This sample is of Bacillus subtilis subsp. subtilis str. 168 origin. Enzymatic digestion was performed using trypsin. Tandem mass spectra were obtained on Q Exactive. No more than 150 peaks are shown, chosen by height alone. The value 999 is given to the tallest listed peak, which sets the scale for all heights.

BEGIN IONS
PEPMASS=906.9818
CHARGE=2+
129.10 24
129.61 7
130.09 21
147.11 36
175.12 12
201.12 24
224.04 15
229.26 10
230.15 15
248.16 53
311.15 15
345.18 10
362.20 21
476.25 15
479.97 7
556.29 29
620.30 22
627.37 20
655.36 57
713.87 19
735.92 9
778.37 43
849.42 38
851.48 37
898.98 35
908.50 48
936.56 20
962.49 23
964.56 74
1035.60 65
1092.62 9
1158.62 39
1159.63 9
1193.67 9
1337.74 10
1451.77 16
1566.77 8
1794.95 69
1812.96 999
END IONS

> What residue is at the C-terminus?
It is lysine (K).

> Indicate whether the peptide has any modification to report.
No reportable modification.

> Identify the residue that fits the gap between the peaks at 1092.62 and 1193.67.
Taking the difference yields 101.05, in agreement with threonine (T), residue mass 101.05.

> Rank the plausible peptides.
EVNGRVPVIAGTGSNNTK
Probability correct: 99%
Runners-up: none

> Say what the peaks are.
129.10 is y1-H2O | 130.09 is y1-NH3 | 147.11 is y1 | 201.12 is a2 | 230.15 is y2-H2O | 248.16 is y2 | 345.18 is y3-NH3 | 362.20 is y3 | 476.25 is y4 | 556.29 is b5 | 620.30 is y6 | 655.36 is b6 | 735.92 is y15++ | 778.37 is y8 | 849.42 is y9 | 851.48 is b8 | 962.49 is y10 | 964.56 is b9 | 1035.60 is b10 | 1092.62 is b11 | 1158.62 is y12 | 1193.67 is b12 | 1337.74 is b14 | 1451.77 is b15 | 1812.96 is parent

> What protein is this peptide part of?
4-hydroxy-tetrahydrodipicolinate synthase (dapA, Q04796), residues 67 to 84.

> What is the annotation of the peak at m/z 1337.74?
m/z 1337.74 is b14: the first 14 residues (EVNGRVPVIAGTGS), charge 1+.

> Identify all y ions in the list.
y1, y2, y3, y4, y6, y8, y9, y10, y12 and y15.